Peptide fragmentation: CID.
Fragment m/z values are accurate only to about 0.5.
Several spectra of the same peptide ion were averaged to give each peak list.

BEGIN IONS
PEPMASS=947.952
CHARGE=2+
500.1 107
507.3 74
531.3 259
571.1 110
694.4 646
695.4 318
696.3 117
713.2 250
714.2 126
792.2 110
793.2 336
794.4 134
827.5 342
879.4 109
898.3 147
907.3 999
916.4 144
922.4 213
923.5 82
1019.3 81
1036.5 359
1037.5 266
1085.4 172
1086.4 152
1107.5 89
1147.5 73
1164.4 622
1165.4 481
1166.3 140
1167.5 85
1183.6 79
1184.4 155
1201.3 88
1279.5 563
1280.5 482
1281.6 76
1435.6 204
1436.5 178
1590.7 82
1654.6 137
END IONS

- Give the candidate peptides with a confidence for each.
  QIAM[Oxidation]GVDGANEVYNEIR (prob. 99%)

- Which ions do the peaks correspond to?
  500.1 b5-NH3 | 531.3 y4 | 694.4 y5 | 695.4 y5 iso1 | 713.2 b7-H2O | 792.2 y14^2 | 793.2 y6 | 827.5 y15^2 | 922.4 y7 | 923.5 y7 iso1 | 1019.3 y8-NH3 | 1036.5 y8 | 1037.5 y8 iso1 | 1085.4 b11-NH3 | 1107.5 y9 | 1147.5 y10-NH3 | 1164.4 y10 | 1165.4 y10 iso1 | 1183.6 b12-H2O | 1184.4 b12-NH3 | 1201.3 b12 | 1279.5 y11 | 1280.5 y11 iso1 | 1435.6 y13 | 1436.5 y13 iso1 | 1590.7 b15-NH3

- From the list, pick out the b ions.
  b12.

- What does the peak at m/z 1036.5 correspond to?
  The peak at m/z 1036.5 is assigned to y8, which represents the last 8 residues (NEVYNEIR), charge 1+.

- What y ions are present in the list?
  y4, y5, y6, y7, y8, y9, y10, y11, y13, y14 and y15.